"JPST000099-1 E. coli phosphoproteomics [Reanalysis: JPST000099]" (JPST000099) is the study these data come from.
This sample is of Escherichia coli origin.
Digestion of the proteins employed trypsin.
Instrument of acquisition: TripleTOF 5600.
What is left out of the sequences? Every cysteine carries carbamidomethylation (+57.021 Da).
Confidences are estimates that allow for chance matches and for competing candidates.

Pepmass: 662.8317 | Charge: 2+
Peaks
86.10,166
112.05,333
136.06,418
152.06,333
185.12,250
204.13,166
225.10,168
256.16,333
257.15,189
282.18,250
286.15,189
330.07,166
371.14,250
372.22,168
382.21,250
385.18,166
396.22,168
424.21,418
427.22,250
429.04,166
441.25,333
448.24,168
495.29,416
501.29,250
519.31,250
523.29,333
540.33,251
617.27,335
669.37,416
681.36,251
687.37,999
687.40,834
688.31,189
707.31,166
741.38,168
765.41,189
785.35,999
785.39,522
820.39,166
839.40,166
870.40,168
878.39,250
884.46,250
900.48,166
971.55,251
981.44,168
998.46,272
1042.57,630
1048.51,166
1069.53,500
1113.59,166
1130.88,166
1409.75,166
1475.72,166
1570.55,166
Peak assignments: b3+ 256.16, y3+ 371.14, y4-H3PO4+ 372.22, b5-NH3+ 424.21, b5+ 441.25, b6-NH3+ 523.29, y5+ 617.27, y7-H3PO4+ 687.37, y6+ 688.31, y7+ 785.35, y9-H3PO4+ 900.48, y10-H3PO4+ 971.55, y9-NH3+ 981.44, y9+ 998.46, y11-H3PO4+ 1042.57, y10+ 1069.53, y12-H3PO4+ 1113.59
Rank 1: IAAANVPAFVS(+79.97)GK (high, 99%)
Chemical formula: C57H94N15O19P; Calculated mass: 1323.6588 Da; Precursor error: -7.5 ppm; Intensity explained: 41%; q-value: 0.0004; Protein match: DNA-binding protein HU-alpha (hupA, P0ACF2); Location: 71-83; Observed mass: 1323.649 Da; Order taken from the database: I1-A3, F9-V10, S11-K13